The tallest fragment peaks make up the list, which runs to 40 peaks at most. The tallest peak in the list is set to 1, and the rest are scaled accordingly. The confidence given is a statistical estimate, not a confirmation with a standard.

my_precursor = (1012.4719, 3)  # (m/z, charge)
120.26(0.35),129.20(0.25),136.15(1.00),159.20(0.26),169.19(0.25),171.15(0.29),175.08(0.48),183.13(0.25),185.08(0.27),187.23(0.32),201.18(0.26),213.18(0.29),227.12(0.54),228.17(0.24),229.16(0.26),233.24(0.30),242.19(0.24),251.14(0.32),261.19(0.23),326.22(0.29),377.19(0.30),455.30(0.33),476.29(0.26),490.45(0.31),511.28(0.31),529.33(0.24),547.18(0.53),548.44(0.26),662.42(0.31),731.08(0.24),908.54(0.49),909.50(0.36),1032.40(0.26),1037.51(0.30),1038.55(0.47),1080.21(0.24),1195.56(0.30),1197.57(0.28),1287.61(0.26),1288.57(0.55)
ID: ETVQAMEKDYPEVEVSYEFVDAVAMR
Reliability: probable, 90%
Elemental formula: C133H203N31O46S2; Calculated mass: 3034.3940 Da; Error: -0.0 ppm; Explained intensity: 45%; Cleavages seen: 10 of 25; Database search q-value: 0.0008; Measured neutral mass: 3034.394 Da
Assignments: 120.26 [F immonium] | 136.15 [Y immonium] | 175.08 [y1] | 213.18 [b2-H2O] | 377.19 [y3] | 476.29 [y4] | 511.28 [b5-H2O] | 529.33 [b5 or y5-H2O] | 547.18 [y5] | 662.42 [y6] | 908.54 [y8] | 909.50 [y8 M+1] | 1032.40 [b9] | 1037.51 [y9] | 1195.56 [b10] | 1287.61 [y11]

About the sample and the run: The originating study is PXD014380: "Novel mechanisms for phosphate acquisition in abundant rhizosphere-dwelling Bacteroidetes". This sample is of Flavobacterium sp. 316 origin. The study asks how rhizosphere Flavobacterium acquire phosphorus. The model strain Flavobacterium johnsoniae DSM2064 was grown in triplicate cultures in minimal medium with replete or deplete phosphate, and proteins were analysed by label-free shotgun proteomics. Sample conditions: strain: DSM2064 (UW101); treatment: phosphate replete; dose: 1.4 mM KH2PO4; medium: Minimal A medium with glucose. Digestion was done with trypsin. For these measurements the instrument was Orbitrap Fusion ETD. Fragment m/z values are accurate only to about 0.5.